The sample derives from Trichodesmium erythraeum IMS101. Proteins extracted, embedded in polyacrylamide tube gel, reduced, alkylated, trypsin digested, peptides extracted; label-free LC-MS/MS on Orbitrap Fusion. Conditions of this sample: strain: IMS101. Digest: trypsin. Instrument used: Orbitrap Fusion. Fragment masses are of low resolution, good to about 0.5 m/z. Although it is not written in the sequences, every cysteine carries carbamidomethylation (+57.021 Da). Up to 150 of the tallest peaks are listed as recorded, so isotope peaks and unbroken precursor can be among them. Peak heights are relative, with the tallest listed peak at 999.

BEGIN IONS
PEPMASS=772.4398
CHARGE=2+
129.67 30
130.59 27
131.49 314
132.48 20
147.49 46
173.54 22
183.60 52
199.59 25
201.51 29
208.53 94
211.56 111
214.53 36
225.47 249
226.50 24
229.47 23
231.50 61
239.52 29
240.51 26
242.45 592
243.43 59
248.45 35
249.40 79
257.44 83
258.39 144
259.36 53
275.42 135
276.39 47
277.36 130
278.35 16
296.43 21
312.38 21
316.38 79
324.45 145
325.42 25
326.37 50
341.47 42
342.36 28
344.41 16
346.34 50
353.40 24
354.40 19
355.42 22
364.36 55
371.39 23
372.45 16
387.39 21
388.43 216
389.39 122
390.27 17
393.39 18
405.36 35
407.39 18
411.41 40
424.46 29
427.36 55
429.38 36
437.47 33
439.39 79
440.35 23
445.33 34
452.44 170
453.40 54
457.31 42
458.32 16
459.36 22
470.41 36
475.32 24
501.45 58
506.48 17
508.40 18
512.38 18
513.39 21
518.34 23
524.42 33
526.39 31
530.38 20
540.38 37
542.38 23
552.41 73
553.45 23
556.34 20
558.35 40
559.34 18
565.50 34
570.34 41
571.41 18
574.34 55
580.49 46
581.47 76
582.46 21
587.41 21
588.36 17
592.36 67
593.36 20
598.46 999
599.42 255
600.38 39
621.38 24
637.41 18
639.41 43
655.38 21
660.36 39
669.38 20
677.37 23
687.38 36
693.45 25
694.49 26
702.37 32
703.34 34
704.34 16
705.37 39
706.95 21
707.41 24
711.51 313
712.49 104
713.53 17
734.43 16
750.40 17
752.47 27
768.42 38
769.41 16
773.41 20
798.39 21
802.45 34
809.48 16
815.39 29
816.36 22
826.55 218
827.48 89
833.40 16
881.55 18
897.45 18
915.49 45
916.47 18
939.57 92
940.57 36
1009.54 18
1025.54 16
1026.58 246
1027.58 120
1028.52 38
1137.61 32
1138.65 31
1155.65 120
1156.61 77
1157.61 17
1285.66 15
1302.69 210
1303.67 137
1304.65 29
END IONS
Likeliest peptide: LQFESLDLPLLQK
Certainty: 0.99
Mods: none
Chemical formula: C72H118N16O21
Theoretical neutral mass: 1542.8657 Da
Bond coverage: 9 of 12
Protein's organism: Trichodesmium erythraeum
Measured neutral mass: 1542.865 Da
Fragment assignments:
- y2, 275.42
- y3, 388.43
- y5, 598.46
- y6, 711.51
- y7, 826.55
- y8, 939.57
- y10, 1155.65
- y11, 1302.69
- b2, 242.45
- b4, 518.34
- y6-NH3, 694.49
- b5-H2O, 587.41
- b7-H2O, 815.39
- y9 or b9-NH3, 1026.58
- y5 M+1, 599.42
- y6 M+1, 712.49
- y7 M+1, 827.48
- y8 M+1, 940.57
- y11 M+1, 1303.67